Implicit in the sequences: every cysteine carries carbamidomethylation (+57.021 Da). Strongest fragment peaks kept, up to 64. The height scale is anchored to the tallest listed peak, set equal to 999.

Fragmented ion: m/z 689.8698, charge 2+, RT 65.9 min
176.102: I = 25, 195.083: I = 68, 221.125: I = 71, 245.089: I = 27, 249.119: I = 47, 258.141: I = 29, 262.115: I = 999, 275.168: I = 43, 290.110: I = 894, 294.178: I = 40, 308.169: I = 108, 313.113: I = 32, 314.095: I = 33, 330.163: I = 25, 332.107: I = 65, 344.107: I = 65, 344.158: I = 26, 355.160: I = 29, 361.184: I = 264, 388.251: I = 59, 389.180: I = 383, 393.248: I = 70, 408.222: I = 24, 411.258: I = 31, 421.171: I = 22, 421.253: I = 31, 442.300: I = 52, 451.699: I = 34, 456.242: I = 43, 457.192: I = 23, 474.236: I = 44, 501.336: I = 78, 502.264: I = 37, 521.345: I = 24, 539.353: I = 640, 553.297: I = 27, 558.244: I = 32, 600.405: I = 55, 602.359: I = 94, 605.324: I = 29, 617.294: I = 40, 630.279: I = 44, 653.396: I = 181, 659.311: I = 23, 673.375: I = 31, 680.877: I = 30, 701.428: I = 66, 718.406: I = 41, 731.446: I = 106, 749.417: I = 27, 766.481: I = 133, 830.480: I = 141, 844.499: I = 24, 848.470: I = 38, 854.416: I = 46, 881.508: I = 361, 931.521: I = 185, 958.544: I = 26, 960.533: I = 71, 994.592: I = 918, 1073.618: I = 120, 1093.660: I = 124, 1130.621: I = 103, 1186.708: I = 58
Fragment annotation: 221.13 [a2], 249.12 [b2], 258.14 [y2-NH3], 275.17 [y2], 388.25 [y3], 421.17 [b4], 501.34 [y4], 600.41 [y5], 630.28 [b6-H2O], 680.88 [parent-H2O^2+], 731.45 [y6], 1073.62 [y9], 1130.62 [y10]
Likeliest peptide: FTGDNLMVLIQK (0.90)
Elemental formula: C62H103N15O18S; Monoisotopic mass: 1377.7326 Da; Error: -5.5 ppm; Cleavages seen: 8 of 11; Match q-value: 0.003; Protein match: Tail tubular protein B (gp34, A9J7C0); Protein positions: 596-607; Species: Pseudomonas phage; Termini: one end was not made by the enzyme; Stretches of unproven order: F1-T2, N5-L6, Q11-K12

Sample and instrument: Sample species: Pseudomonas phage LUZ19. Proteolysis: trypsin. The data come from impact II.